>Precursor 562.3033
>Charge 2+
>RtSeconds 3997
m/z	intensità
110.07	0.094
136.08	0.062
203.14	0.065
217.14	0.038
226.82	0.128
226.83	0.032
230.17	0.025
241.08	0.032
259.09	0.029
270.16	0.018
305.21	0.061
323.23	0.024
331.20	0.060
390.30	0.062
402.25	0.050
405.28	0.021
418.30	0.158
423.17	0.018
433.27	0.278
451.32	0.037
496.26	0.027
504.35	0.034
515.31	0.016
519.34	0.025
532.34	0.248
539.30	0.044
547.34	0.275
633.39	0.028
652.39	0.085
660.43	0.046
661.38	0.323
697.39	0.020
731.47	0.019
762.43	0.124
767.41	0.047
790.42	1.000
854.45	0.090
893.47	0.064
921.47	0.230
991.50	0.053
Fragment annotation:
m/z 790.42: b4
m/z 661.38: b3
m/z 433.27: b1
m/z 532.34: b2
m/z 921.47: b5
m/z 762.43: a4
m/z 203.14: y2
m/z 893.47: a5
m/z 305.21: tag ion
m/z 504.35: a2
m/z 241.08: int(EE-H2O)
m/z 259.09: int(EE)
m/z 633.39: a3
m/z 405.28: a1
m/z 515.31: b2-NH3
Candidate: [+304.2071]-QVEEMLA (very likely)
Mods: a TMTpro tag on the N-terminus
Molecular formula: C42[13C]7H83N9[15N]2O16S
Precursor error: +0.4 ppm
Share of listed intensity explained: 62%

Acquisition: Proteolytic enzyme: trypsin. Instrument of acquisition: Orbitrap Fusion Lumos.